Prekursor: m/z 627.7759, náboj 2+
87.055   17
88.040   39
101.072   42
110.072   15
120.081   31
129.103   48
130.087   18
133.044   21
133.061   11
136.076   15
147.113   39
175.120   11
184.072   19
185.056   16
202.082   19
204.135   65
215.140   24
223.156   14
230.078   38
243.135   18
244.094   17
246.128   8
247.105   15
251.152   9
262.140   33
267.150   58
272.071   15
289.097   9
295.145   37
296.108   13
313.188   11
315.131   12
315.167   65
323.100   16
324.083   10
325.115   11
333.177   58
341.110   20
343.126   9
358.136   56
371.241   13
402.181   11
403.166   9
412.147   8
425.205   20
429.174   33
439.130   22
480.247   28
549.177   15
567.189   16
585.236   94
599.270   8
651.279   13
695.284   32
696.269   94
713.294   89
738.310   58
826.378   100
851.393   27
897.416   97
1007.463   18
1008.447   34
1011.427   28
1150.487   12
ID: NDQAIQC[Carbamidomethyl]YDK, 0.99
Formula: C51H79N15O20S
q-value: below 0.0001
From protein: Tetratricopeptide repeat protein (FUT82_06530, A0A0B7GV15)
Position in protein: 204-213
Measured neutral mass: 1253.537 Da
Marked peaks: a1 87.055, imm. D 88.040, imm. Q 101.072, y1-H2O 129.103, y1-NH3 130.087, imm. C(cam) 133.044, imm. Y 136.076, y1 147.113, a2 202.082, b2 230.078, int(DQ) 244.094, y2 262.140, int(QC[Carbamidomethyl]) 289.097, int(QAI) 313.188, int(DQA) 315.131, b3-NH3 341.110, b3 358.136, int(IQC[Carbamidomethyl]) 402.181, b4-NH3 412.147, y3 425.205, b4 429.174, int(C[Carbamidomethyl]YD) 439.130, int(QC[Carbamidomethyl]YD) 567.189, y4 585.236, y5-H2O 695.284, y5-NH3 696.269, y5 713.294, y6 826.378, y7 897.416, y8-H2O 1007.463, y8-NH3 1008.447

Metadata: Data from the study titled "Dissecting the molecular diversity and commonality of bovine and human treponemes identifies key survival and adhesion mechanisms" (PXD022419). The digestion used trypsin. The instrument in this experiment was Q Exactive.